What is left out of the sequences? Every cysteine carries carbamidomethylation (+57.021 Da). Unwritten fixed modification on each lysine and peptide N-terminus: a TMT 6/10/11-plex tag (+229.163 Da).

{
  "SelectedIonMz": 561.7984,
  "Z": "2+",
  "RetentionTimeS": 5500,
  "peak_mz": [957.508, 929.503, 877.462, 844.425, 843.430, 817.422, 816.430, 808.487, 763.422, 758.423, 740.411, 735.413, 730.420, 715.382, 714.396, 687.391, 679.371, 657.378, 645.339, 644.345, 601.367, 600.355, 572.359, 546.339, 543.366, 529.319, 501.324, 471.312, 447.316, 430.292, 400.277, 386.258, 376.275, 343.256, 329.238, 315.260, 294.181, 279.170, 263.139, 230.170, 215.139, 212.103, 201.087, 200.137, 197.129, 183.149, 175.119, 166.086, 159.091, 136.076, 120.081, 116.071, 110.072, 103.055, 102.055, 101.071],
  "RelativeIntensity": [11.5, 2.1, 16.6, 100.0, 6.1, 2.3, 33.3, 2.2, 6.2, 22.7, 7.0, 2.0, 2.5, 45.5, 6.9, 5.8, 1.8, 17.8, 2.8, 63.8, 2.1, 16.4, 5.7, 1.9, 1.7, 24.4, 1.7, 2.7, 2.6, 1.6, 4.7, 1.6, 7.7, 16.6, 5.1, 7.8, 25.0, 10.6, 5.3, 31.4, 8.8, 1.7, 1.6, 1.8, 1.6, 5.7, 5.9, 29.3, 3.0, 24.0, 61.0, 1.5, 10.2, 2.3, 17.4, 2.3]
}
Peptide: IGEDAELF
Chance of being right: 99%
Modifications: only the fixed ones
Formula: C48[13C]4H80N9[15N]O17
Intensity explained: 65%
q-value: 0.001
Peptide ends: one end was not made by the enzyme
Peak identities: imm E = 102.06, imm F = 120.08, y1 = 166.09, AE internal = 201.09, intact tag = 230.17, y2 = 279.17, a1 = 315.26, b1 = 343.26, b2 = 400.28, a3 = 501.32, b3 = 529.32, b4 = 644.35, a5 = 687.39, b5 = 715.38, a6 = 816.43, b6 = 844.43, b7 = 957.51

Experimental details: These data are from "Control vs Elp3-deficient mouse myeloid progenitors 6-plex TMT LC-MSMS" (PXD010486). The sample material stems from Mus musculus. The sample: material: bone marrow myeloid progenitor cells (Lineage- Sca1- Kit+); genotypes mixed: control (Elp3 floxed) and Elp3-deficient (Elp3 floxed vav-iCre), 3 each. Protein digestion was performed with trypsin. For these measurements the instrument was Q Exactive.